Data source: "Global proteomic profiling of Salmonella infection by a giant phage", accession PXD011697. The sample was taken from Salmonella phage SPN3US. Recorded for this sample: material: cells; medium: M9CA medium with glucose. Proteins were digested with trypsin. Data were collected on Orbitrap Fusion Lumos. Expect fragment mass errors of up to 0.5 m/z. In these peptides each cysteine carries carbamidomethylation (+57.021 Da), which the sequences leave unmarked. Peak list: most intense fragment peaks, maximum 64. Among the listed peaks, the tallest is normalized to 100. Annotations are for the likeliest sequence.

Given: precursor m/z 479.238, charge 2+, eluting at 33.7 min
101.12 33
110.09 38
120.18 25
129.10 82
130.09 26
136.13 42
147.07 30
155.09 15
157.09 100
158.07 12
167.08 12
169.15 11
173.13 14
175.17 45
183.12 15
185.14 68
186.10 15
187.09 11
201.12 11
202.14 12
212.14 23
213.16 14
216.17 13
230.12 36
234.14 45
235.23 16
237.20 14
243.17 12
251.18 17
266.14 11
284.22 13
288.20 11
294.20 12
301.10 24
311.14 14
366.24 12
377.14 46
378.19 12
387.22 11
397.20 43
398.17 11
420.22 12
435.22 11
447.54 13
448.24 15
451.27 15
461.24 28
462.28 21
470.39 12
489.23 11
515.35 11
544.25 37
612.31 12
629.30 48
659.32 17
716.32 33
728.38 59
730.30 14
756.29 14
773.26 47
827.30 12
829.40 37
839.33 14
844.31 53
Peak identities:
m/z 147.07: y1 +K
m/z 234.14: y2 +S
m/z 397.20: y3 +Y
m/z 544.25: y4 +F
m/z 659.32: y5 +D
m/z 773.26: y6 +N
m/z 387.22: y6(2+)
m/z 844.31: y7 +A
m/z 185.14: b2 +LA
m/z 129.10: y1-H2O
m/z 756.29: y6-NH3
m/z 827.30: y7-NH3
m/z 167.08: b2-H2O
m/z 157.09: a2
m/z 470.39: parent-H2O(2+)
m/z 120.18: immonium F
m/z 136.13: immonium Y
m/z 398.17: y3 iso1
Interpretation: LANDFYSK
Est. probability: 0.99
Elemental formula: C44H64N10O14
Theoretical neutral mass: 956.4603 Da
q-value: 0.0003
Measured neutral mass: 956.461 Da
Residues the ladder does not order: none